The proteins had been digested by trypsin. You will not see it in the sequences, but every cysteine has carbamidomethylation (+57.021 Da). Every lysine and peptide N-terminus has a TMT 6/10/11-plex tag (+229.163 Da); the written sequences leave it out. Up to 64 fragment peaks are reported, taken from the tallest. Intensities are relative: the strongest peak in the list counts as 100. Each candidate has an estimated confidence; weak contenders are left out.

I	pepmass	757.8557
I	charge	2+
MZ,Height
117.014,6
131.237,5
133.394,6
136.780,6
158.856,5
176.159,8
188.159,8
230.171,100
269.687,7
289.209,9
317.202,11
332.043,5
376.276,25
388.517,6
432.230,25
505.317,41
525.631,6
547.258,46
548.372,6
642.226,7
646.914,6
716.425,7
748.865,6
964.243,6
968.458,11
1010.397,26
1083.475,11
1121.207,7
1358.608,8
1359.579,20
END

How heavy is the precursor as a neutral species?
1513.697 Da [(m/z − 1.00728) × 2].

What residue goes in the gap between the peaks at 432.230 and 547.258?
The gap amounts to 115.028; the matching residue is aspartate (D) at residue mass 115.027.

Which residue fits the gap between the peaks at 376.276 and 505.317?
The separation is 129.041, consistent with glutamate (E) at residue mass 129.043.

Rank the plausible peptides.
SDDTCSDEK (secure, 99%)

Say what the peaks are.
y1 376.276
y2 505.317
y6 968.458
y7 1083.475
b1 317.202
b2 432.230
b3 547.258
b7 1010.397
a1 289.209
cleaved tag 230.171

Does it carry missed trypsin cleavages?
Missed cleavages: none.

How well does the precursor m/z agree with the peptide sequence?
With a calculated m/z of 757.8559, the error comes to -0.2 ppm.